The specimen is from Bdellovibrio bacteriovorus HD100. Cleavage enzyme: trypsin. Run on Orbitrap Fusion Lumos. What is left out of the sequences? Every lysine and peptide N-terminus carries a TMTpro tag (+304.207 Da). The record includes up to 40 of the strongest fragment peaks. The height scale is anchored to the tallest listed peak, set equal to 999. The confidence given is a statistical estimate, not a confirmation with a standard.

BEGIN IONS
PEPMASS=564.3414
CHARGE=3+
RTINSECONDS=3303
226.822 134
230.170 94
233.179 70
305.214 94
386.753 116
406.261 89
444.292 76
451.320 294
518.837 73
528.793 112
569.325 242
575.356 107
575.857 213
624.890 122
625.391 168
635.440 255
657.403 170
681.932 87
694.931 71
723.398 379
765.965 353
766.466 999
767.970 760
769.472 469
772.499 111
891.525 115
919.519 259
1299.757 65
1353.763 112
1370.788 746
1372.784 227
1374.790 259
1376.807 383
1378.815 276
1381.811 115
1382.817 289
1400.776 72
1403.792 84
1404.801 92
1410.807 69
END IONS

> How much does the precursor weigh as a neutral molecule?
1690.002 Da, obtained as 3 × (m/z − 1.00728).

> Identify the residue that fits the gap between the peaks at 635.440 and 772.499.
The separation is 137.059, consistent with histidine (H) at residue mass 137.059.

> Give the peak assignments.
b4 at 723.40; y1 at 451.32; b6 at 919.52; y3 at 635.44; b2 at 569.33; y4++ at 386.75; a6 at 891.53; b7++ at 528.79; y4 at 772.50; whole tag at 305.21; b1 at 406.26

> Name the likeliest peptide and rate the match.
TYPGPVHALK
Certainty: very strong, 99%
Also possible: n/a

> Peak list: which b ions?
b1, b2, b4, b6 and b7.

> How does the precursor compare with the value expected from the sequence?
Computed m/z 564.3427, giving -2.3 ppm error.

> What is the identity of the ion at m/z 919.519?
m/z 919.519 is b6: the first 6 residues (TYPGPV), charge 1+.